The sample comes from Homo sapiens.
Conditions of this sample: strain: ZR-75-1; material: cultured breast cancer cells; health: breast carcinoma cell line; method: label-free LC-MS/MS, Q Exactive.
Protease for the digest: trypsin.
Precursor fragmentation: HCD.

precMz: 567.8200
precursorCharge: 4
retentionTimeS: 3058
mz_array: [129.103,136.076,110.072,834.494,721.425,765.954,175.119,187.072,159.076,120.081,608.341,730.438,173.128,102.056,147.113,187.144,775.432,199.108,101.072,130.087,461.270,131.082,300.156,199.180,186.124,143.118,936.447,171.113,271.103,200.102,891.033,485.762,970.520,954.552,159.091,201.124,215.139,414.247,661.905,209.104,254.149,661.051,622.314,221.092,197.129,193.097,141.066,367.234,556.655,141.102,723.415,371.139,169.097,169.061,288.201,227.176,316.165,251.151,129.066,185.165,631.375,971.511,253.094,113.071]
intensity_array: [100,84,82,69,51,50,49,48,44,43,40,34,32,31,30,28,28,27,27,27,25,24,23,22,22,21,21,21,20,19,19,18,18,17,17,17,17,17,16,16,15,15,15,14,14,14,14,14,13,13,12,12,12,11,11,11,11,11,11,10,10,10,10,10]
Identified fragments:
175.119,y1 +R
288.201,y2 +L
954.552,y8
661.905,y11²⁺ +LVR
730.438,y12²⁺ +H
765.954,y13²⁺ +A
834.494,y14²⁺ +H
556.655,y14³⁺
891.033,y15²⁺ +I
159.076,b2 +TG
141.066,b2-H2O
131.082,a2
101.072,immonium Q
102.056,immonium E
110.072,immonium H
136.076,immonium Y
Proposed sequence: TGEAQIHAHLVRPYVGIHLR selected as M+1
Match confidence: 90%
Also possible: none close
Elemental formula: C102H163N33O26 | Source protein: GDP-fucose protein O-fucosyltransferase 1 (POFUT1, Q9H488) | Residues: 221-240 | Residues the ladder does not order: T1-G2, E3-Q5, L10-R12, P13-H18